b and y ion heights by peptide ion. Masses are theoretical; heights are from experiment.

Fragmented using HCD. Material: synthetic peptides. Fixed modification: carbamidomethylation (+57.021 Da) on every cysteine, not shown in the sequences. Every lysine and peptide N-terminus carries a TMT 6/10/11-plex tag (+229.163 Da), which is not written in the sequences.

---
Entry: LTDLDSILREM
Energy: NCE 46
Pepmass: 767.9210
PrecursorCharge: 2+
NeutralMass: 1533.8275
mass_to_charge: [150.058, 279.101, 343.254, 435.202, 444.302, 548.286, 559.329, 628.874, 661.370, 672.413, 748.402, 787.440, 863.429, 874.472, 976.513, 987.556, 1091.540, 1100.640, 1192.588]
i: [8, 3, 44, 15, 15, 11, 100, 3, 6, 21, 92, 94, 6, 56, 28, 6, 3, 2, 5]
ion: ["y1", "y2", "b1", "y3", "b2", "y4", "b3", "b9^2", "y5", "b4", "y6", "b5", "y7", "b6", "y8", "b7", "y9", "b8", "y10"]

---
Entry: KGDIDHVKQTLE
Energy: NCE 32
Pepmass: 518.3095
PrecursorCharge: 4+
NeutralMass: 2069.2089
mass_to_charge: [148.060, 261.145, 294.218, 362.192, 375.554, 380.242, 408.576, 436.784, 490.251, 494.297, 527.662, 542.322, 562.827, 570.349, 604.031, 612.361, 641.726, 847.509, 946.577, 987.588]
i: [7, 6, 2, 1, 34, 18, 8, 3, 2, 100, 41, 4, 57, 15, 6, 4, 2, 14, 3, 1]
ion: ["y1", "y2", "b1^2", "y3", "b6^3", "b3^2", "b7^3", "b4^2", "y4", "b5^2", "b8^3", "y7^2", "b6^2", "b9^3", "b10^3", "b7^2", "b11^3", "y5", "y6", "b5"]

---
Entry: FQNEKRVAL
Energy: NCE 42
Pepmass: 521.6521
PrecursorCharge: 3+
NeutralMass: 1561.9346
mass_to_charge: [132.102, 203.139, 377.239, 408.287, 458.309, 472.808, 505.297, 529.830, 553.324, 593.859, 619.340, 680.909, 748.383, 1058.652]
i: [32, 33, 100, 85, 16, 11, 90, 15, 94, 45, 76, 6, 57, 6]
ion: ["y1", "y2", "b1", "y5^2", "y4", "y6^2", "b2", "y7^2", "b5^2", "y8^2", "b3", "b7^2", "b4", "y7"]

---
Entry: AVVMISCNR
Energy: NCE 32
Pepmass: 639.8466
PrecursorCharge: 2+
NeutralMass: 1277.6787
mass_to_charge: [175.119, 289.162, 301.207, 400.276, 449.193, 499.344, 536.225, 630.385, 649.309, 743.469, 780.349, 830.501, 879.418, 978.486, 990.531]
i: [56, 11, 95, 83, 7, 70, 23, 100, 20, 59, 42, 34, 67, 56, 6]
ion: ["y1", "y2", "b1", "b2", "y3", "b3", "y4", "b4", "y5", "b5", "y6", "b6", "y7", "y8", "b7"]

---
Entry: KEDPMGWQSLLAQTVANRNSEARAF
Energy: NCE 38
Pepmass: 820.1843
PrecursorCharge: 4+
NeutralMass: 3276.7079
mass_to_charge: [166.086, 358.739, 416.252, 464.262, 464.779, 530.299, 558.810, 587.428, 651.849, 668.342, 680.336, 715.879, 732.371, 759.395, 767.890, 794.379, 824.432, 831.498, 872.479, 880.974, 907.997, 924.490, 988.519, 1059.591, 1081.559, 1110.069, 1116.612, 1175.590, 1224.116, 1281.630]
i: [2, 4, 100, 9, 2, 5, 10, 2, 7, 1, 2, 5, 2, 8, 6, 2, 6, 7, 3, 4, 1, 10, 5, 1, 2, 4, 2, 1, 20, 1]
ion: ["y1", "b2^2", "b3^2", "y4", "b4^2", "b5^2", "b6^2", "b1", "b7^2", "y12^2", "y6", "b8^2", "y13^2", "b9^2", "y14^2", "y7", "y15^2", "b3", "b11^2", "y16^2", "b12^2", "y17^2", "y18^2", "b5", "y19^2", "y20^2", "b6", "y21^2", "y22^2", "y23^2"]